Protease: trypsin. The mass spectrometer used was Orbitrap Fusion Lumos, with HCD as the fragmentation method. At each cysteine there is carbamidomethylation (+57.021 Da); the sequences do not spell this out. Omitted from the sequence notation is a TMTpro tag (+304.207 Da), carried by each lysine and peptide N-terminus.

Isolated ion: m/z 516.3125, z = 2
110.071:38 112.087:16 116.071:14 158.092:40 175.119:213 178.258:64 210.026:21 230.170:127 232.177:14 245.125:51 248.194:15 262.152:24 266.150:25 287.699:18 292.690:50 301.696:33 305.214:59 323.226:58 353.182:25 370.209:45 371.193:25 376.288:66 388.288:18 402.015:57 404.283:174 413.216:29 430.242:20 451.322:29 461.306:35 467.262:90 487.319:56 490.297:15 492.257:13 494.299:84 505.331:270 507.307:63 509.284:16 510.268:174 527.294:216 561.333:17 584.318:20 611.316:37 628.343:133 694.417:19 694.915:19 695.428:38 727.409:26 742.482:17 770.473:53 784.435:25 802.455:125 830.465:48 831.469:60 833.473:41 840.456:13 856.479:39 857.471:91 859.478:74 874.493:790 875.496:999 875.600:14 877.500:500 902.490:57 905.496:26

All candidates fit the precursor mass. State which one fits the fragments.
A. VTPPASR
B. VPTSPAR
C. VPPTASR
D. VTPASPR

Option A.

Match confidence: confident, 98%
Ion assignments:
b2: 505.331
y5: 527.294
y1: 175.119
b1: 404.283
y5-NH3: 510.268
y6: 628.343
a1: 376.288
parent-H2O++: 507.307
whole tag: 305.214
b2-H2O: 487.319
b5: 770.473
y2-NH3: 245.125
y1-NH3: 158.092
y6-NH3: 611.316
y4-NH3: 413.216
int. PPAS: 353.182
int. PPA: 266.150
y2: 262.152
y4: 430.242
a5: 742.482
immonium R-NH3: 112.087
y5-H2O: 509.284